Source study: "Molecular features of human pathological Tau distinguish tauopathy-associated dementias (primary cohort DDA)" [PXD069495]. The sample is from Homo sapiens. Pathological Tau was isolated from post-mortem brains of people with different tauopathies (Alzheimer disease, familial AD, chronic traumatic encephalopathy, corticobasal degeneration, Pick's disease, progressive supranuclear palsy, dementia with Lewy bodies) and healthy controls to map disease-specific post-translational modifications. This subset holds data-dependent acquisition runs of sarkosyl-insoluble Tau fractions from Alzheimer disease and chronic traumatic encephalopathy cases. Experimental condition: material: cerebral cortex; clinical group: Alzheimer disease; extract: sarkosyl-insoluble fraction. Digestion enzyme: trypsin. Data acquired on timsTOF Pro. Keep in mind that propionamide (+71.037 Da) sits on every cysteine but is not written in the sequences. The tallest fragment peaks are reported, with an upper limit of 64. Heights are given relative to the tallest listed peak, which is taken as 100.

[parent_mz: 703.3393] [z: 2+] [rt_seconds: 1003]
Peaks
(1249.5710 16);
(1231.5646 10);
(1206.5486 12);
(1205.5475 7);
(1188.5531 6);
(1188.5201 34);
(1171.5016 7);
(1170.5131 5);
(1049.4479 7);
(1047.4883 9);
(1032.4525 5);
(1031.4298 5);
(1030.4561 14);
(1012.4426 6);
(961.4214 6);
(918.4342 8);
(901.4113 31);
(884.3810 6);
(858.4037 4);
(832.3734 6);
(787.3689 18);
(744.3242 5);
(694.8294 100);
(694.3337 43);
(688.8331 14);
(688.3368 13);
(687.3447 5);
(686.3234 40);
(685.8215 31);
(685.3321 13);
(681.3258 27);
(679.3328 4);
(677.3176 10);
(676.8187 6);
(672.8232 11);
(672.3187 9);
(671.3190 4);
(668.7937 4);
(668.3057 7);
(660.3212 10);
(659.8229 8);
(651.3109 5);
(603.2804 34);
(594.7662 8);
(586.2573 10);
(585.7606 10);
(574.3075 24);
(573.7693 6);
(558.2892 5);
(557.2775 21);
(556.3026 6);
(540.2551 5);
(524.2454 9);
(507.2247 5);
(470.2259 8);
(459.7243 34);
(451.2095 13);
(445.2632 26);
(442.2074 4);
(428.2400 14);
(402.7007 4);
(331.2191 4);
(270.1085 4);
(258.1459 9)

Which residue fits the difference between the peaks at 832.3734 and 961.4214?
Observed 129.0480, residue mass 129.0426, matched to glutamate (E).

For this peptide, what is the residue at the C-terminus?
R (arginine).

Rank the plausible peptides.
{"SIGTENTEENRR": "99%"}

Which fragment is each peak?
| m/z | ion |
|---|---|
| 258.1459 | b3 |
| 331.2191 | y2 |
| 402.7007 | y6²⁺ |
| 428.2400 | y3-NH3 |
| 445.2632 | y3 |
| 451.2095 | y7-NH3²⁺ |
| 459.7243 | y7²⁺ |
| 470.2259 | b5-H2O |
| 524.2454 | y8²⁺ |
| 556.3026 | y4-H2O |
| 557.2775 | y4-NH3 |
| 574.3075 | y4 |
| 594.7662 | y10-NH3²⁺ |
| 603.2804 | y10²⁺ |
| 651.3109 | y11-NH3²⁺ |
| 659.8229 | y11²⁺ |
| 660.3212 | y11²⁺ M+1 |
| 685.3321 | y5-H2O |
| 686.3234 | y5-NH3 |
| 694.3337 | precursor-H2O²⁺ |
| 694.8294 | precursor-NH3²⁺ |
| 787.3689 | y6-NH3 |
| 832.3734 | b8 |
| 901.4113 | y7-NH3 |
| 918.4342 | y7 |
| 961.4214 | b9 |
| 1030.4561 | y8-NH3 |
| 1047.4883 | y8 |
| 1188.5201 | y10-NH3 |
| 1205.5475 | y10 |
| 1231.5646 | b11 |